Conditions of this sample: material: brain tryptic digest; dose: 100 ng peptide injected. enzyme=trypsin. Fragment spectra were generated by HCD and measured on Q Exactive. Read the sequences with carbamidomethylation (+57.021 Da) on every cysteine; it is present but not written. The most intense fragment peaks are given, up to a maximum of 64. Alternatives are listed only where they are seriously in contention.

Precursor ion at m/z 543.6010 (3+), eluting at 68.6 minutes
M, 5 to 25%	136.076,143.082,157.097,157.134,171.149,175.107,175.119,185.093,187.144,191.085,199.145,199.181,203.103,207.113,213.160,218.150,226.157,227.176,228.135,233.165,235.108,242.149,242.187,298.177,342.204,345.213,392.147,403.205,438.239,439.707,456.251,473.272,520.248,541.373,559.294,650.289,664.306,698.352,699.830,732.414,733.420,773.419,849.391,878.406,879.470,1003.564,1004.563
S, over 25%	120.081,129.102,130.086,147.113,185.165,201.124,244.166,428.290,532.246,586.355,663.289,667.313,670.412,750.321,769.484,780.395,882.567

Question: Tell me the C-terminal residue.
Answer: Arginine, symbol R.

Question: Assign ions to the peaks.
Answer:
* 175.12 = y1 +R
* 403.21 = y3 +NN
* 532.25 = y4 +E
* 663.29 = y5 +M
* 750.32 = y6 +S
* 849.39 = y7 +V
* 520.25 = b4
* 667.31 = b5 +F
* 780.40 = b6 +L
* 879.47 = b7 +V
* 650.29 = b5-NH3
* 392.15 = internal-FED
* 120.08 = imm. F

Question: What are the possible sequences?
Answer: KFEDFLVSMENNR
P(correct): 0.99

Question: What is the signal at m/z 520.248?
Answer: m/z 520.248, ion b4, the first 4 residues (KFED), charge 1+.

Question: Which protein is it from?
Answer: Spectrin beta chain, erythrocytic (Sptb, P15508), residues 1201 to 1213.

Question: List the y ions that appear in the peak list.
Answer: y1, y3, y4, y5, y6 and y7.

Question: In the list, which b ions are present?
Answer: b4, b5, b6 and b7.